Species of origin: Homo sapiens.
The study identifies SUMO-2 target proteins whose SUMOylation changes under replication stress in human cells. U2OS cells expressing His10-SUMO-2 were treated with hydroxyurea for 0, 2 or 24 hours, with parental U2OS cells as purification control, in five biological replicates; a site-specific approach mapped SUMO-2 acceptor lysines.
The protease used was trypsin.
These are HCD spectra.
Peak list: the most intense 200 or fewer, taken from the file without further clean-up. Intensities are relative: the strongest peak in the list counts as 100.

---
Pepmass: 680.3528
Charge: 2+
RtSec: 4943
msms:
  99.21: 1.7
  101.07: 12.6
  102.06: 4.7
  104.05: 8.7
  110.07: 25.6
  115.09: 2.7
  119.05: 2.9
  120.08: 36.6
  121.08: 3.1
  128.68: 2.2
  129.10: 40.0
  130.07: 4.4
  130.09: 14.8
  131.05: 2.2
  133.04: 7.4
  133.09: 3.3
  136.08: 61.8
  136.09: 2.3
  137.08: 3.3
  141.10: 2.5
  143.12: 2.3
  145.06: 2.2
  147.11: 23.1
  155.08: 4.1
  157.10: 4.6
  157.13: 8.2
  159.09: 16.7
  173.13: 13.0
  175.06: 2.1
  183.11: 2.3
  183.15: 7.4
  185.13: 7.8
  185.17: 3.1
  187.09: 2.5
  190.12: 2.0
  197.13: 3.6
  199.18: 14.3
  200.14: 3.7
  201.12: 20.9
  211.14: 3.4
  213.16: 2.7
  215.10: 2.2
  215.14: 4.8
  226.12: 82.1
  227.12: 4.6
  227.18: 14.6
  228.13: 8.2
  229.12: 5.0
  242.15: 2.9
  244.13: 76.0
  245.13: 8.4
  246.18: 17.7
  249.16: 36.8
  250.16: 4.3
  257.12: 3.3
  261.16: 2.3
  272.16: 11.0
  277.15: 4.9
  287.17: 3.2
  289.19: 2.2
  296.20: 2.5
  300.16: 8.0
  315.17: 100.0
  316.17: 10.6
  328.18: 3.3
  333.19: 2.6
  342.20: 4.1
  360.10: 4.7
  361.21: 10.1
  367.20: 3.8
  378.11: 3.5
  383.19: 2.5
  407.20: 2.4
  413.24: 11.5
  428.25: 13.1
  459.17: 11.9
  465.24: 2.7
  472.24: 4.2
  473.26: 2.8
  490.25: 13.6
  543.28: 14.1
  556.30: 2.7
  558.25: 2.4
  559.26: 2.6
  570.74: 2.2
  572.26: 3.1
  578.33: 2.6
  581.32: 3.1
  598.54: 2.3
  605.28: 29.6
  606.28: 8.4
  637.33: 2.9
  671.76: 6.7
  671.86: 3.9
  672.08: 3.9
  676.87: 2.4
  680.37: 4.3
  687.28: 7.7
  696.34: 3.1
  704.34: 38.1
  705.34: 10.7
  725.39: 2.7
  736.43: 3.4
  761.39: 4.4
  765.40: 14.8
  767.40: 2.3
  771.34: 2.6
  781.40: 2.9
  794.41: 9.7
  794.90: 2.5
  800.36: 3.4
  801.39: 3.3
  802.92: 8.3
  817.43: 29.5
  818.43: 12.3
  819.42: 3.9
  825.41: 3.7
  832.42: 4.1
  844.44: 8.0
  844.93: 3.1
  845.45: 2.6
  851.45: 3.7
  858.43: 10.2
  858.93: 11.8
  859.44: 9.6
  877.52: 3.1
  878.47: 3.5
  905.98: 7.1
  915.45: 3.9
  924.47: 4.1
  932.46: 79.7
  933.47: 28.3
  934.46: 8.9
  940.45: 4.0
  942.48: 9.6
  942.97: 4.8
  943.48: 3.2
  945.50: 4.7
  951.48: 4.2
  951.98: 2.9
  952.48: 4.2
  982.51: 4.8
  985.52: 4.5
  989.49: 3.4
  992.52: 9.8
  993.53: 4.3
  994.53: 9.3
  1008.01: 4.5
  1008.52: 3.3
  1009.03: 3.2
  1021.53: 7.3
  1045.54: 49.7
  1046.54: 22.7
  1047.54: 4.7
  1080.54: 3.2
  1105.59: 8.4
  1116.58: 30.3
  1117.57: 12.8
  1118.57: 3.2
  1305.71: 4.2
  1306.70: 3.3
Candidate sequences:
1. [Carbamyl]-SLALDIVDEDVK: 0.99
Modified residues: carbamylation on the N-terminus | Formula: C58H98N14O23 | Theoretical neutral mass: 1358.6929 Da | Mass error: -1.4 ppm | Share of listed intensity explained: 55% | Bond coverage: 11 of 11 | Source protein: Myb-related protein B (MYBL2, P10244) | Measured neutral mass: 1358.691 Da | Residues whose order the peaks leave open: none
Fragment ions:
  102.06 Imm-E
  129.10 y1-H2O
  130.09 y1-NH3
  131.05 b1
  147.11 y1
  157.13 internal-LA-CO
  185.13 internal-LA
  185.17 internal-IV-CO
  201.12 internal-LD-CO
  213.16 internal-IV
  215.10 internal-VD
  226.12 b2-H2O
  227.12 b2-H2O iso1
  229.12 internal-LD
  244.13 b2
  245.13 b2 iso1
  246.18 y2
  287.17 a3
  300.16 internal-ALD
  315.17 b3
  316.17 b3 iso1
  328.18 internal-DIV
  342.20 internal-LDI
  360.10 internal-DED
  361.21 y3
  413.24 internal-LALD
  428.25 b4
  459.17 internal-VDED
  472.24 y4-H2O
  490.25 y4
  543.28 b5
  605.28 y5
  606.28 y5 iso1
  704.34 y6
  705.34 y6 iso1
  817.43 y7
  818.43 y7 iso1
  932.46 y8
  933.47 y8 iso1
  1045.54 y9
  1046.54 y9 iso1
  1047.54 y9 iso2
  1116.58 y10